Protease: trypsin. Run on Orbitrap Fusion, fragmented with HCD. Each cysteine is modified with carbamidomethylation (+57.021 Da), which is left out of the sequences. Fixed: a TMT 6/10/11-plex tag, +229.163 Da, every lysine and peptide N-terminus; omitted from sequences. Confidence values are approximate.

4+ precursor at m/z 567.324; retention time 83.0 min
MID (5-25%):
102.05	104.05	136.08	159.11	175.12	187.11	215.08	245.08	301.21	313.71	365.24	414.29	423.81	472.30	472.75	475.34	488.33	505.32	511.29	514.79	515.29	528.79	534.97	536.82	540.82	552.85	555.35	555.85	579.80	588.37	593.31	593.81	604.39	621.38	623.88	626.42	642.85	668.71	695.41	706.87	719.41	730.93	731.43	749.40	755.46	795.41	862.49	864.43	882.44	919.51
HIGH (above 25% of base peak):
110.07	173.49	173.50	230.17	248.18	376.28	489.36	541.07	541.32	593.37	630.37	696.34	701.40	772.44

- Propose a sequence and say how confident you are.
  IEYGGLGHEVQVEHIK - 0.90

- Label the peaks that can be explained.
  102.05	immonium E
110.07	immonium H
136.08	immonium Y
230.17	whole tag
313.71	y3++
376.28	y1
472.30	b2
489.36	y2
528.79	b8++
593.31	b9++
593.81	b9++ isotope
626.42	y3
642.85	b10++
706.87	b11++
749.40	b5
755.46	y4
862.49	b6
919.51	b7

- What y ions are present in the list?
  y1, y2, y3 and y4.